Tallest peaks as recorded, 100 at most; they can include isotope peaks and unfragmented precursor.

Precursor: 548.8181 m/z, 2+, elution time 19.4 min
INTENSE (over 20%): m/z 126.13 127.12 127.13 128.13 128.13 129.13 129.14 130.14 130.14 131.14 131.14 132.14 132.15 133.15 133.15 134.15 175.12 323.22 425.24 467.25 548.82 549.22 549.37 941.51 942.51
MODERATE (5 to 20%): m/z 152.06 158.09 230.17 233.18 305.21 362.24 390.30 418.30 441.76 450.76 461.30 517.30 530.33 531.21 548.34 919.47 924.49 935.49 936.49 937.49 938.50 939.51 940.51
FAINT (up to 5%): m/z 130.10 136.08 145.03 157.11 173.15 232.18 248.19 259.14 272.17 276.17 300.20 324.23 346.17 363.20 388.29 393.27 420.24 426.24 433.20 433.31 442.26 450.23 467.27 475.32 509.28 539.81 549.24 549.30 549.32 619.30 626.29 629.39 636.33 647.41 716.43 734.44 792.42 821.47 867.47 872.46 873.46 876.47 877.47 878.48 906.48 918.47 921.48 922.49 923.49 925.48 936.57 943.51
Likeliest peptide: [+304.2071]-GVSVSSTR (99%)
PTMs: a TMTpro tag on the N-terminus; Formula: C39[13C]7H82N12[15N]2O16; Precursor mass error: +0.7 ppm; Explained intensity: 66%; Bond coverage: 6 of 7; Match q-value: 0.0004; Organism: Mus musculus; Observed mass: 1095.622 Da; Order taken from the database: S3-V4
Explained peaks: 126.13 (reporter ion) | 131.14 (reporter ion) | 127.13 (reporter ion) | 129.13 (reporter ion) | 132.14 (reporter ion) | 130.14 (reporter ion) | 132.15 (reporter ion) | 131.14 (reporter ion) | 128.13 (reporter ion) | 128.13 (reporter ion) | 133.15 (reporter ion) | 127.12 (reporter ion) | 130.14 (reporter ion) | 134.15 (reporter ion) | 129.14 (reporter ion) | 133.15 (reporter ion) | 175.12 (y1+) | 548.82 (precursor++) | 305.21 (cleaved tag) | 158.09 (y1-NH3+) | 530.33 (b3-H2O+) | 362.24 (b1+) | 461.30 (b2+) | 259.14 (y2-NH3+) | 636.33 (y6+) | 276.17 (y2+) | 647.41 (b4+) | 363.20 (y3+) | 734.44 (b5+) | 629.39 (b4-H2O+) | 450.23 (y4+) | 157.11 (y1-H2O+) | 433.31 (a2+) | 433.20 (y4-NH3+) | 716.43 (b5-H2O+) | 539.81 (precursor-H2O++) | 346.17 (y3-NH3+) | 619.30 (y6-NH3+) | 821.47 (b6+)

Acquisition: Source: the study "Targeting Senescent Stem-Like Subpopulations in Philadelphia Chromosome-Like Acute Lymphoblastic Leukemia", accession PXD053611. The origin of the sample is Mus musculus. Experimental condition: run type: fraction series; material: leukemia cells from xenograft; health: CRLF2-rearranged Ph-like B-cell acute lymphoblastic leukemia; treatment: ruxolitinib in vivo; extract: TiO2 phosphopeptide enrichment; mixed channels: ruxolitinib 0, 3, 7, 28, 56 days in two xenograft models; fraction: 17. Protein cleavage by trypsin. Note that the data were acquired on Q Exactive HF with HCD fragmentation.